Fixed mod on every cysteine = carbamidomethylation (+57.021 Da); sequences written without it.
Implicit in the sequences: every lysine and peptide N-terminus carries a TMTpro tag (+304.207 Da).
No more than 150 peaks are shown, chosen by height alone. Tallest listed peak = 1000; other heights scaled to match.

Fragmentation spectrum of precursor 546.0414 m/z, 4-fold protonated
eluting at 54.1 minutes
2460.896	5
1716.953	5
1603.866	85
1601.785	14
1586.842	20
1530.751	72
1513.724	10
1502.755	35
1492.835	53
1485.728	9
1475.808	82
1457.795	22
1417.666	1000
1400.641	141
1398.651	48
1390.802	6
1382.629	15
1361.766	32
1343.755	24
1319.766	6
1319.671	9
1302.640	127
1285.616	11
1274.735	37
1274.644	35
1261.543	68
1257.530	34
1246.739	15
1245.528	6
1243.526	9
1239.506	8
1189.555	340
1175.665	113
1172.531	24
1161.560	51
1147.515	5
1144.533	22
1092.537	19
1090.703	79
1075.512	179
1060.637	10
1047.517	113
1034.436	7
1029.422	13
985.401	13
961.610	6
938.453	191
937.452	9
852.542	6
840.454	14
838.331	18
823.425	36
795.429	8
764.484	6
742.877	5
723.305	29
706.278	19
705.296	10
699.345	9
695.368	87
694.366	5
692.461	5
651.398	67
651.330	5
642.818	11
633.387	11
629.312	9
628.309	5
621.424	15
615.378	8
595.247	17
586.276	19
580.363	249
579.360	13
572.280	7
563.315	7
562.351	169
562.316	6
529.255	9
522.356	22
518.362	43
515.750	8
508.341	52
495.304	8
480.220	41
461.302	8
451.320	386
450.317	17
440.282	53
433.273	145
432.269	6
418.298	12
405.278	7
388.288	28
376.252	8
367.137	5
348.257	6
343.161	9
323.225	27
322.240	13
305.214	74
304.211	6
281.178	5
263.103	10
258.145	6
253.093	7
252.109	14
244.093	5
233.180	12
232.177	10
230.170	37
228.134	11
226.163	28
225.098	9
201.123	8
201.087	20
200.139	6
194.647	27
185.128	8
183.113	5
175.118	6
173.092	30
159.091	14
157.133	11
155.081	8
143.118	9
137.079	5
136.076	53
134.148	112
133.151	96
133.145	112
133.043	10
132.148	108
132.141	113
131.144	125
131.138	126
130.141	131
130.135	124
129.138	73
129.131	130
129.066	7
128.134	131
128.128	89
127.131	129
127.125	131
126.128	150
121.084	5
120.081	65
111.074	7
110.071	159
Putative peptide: QFDQDHNLDLAEK
Probability: 99%
Calculated monoisotopic mass: 2180.1359 Da
Intensity explained: 78%
Bonds covered: 11 of 12
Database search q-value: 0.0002
Organism: Rattus norvegicus
Measured neutral mass: 2180.136 Da
Matched peaks: 451.320 (y1) | 226.163 (y1(2+)) | 580.363 (y2) | 651.398 (y3) | 764.484 (y4) | 433.273 (b1) | 695.368 (b3) | 823.425 (b4) | 938.453 (b5) | 1075.512 (b6) | 1189.555 (b7) | 1302.640 (b8) | 1417.666 (b9) | 1530.751 (b10) | 1601.785 (b11) | 562.351 (y2-H2O) | 633.387 (y3-H2O) | 563.315 (b2-NH3) | 529.255 (b6-H2O(2+)) | 1172.531 (b7-NH3) | 586.276 (b7-H2O(2+)) | 1285.616 (b8-NH3) | 642.818 (b8-H2O(2+)) | 1400.641 (b9-NH3) | 1513.724 (b10-NH3) | 405.278 (a1) | 795.429 (a4) | 1047.517 (a6) | 1161.560 (a7) | 1274.644 (a8) | 1502.755 (a10) | 157.133 (internal LA-CO) | 173.092 (internal AE-CO) | 185.128 (internal LA) | 200.139 (internal NL-CO) | 201.087 (internal AE) | 225.098 (internal DH-CO) | 228.134 (internal NL) | 244.093 (internal DQ) | 252.109 (internal HN) | 253.093 (internal DH) | 263.103 (internal FD) | 343.161 (internal NLD) | 367.137 (internal DHN) | 480.220 (internal DHNL) | 110.071 (immonium H) | 120.081 (immonium F) | 305.214 (whole tag) | 126.128 (reporter ion) | 127.125 (reporter ion) | 127.131 (reporter ion) | 128.128 (reporter ion) | 128.134 (reporter ion) | 129.131 (reporter ion) | 129.138 (reporter ion) | 130.135 (reporter ion) | 130.141 (reporter ion) | 131.138 (reporter ion) | 131.144 (reporter ion) | 132.141 (reporter ion) | 132.148 (reporter ion) | 133.145 (reporter ion) | 133.151 (reporter ion) | 134.148 (reporter ion) | 111.074 (immonium H 13C) | 121.084 (immonium F 13C)

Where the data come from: Organism: Rattus norvegicus. Proteins were proteolysed with trypsin. Instrument for these spectra: Q Exactive HF.